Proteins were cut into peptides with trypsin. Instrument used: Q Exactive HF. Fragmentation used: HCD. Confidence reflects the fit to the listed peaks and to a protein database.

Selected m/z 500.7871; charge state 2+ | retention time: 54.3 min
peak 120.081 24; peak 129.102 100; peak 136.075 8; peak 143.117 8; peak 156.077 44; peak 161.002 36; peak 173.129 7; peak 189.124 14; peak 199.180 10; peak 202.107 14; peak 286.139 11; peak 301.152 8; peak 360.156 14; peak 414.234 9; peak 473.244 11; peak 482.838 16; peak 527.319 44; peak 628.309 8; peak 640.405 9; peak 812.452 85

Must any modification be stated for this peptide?
No.

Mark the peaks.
{"189.124": "y2", "286.139": "y3-H2O", "301.152": "b3", "414.234": "b4", "527.319": "b5", "640.405": "b6", "812.452": "b8"}

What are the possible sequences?
KGDLLLGDVA, confident, 99%